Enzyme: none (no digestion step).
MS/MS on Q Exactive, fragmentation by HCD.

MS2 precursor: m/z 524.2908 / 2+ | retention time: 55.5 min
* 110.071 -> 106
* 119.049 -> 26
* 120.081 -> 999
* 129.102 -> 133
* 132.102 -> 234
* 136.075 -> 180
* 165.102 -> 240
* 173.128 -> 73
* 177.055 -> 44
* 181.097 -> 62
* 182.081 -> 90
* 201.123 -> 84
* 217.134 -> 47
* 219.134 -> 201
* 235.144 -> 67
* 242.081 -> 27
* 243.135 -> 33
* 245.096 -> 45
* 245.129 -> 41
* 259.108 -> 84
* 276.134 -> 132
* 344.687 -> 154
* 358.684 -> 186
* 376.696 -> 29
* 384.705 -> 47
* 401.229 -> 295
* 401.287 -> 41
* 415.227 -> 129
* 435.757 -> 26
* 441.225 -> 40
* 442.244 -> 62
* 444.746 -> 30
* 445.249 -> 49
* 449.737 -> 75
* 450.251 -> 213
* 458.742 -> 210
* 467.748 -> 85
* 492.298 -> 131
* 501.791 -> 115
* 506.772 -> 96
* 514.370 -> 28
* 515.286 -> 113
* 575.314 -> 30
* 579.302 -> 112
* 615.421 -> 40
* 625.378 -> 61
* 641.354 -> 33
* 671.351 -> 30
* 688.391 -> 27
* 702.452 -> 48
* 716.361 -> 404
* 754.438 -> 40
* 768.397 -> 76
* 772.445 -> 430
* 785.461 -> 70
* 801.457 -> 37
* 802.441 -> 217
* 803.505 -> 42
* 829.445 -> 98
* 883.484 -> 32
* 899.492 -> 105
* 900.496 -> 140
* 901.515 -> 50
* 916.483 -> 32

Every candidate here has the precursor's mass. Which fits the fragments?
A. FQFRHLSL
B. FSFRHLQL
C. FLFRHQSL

A

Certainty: very high, 99%
Identified fragments: imm(H) at 110.071 | imm(F) at 120.081 | y1 at 132.102 | y2-H2O at 201.123 | y2 at 219.134 | y4^2 at 235.144 | b2-NH3 at 259.108 | b2 at 276.134 | b5^2 at 358.684 | b6^2 at 415.227 | y7-NH3^2 at 442.244 | b7-H2O^2 at 449.737 | b7^2 at 458.742 | precursor-H2O^2 at 515.286 | b4 at 579.302 | y5 at 625.378 | b5 at 716.361 | y6-H2O at 754.438 | y6 at 772.445 | b6 at 829.445 | y7-NH3 at 883.484 | y7 at 900.496 | b7 at 916.483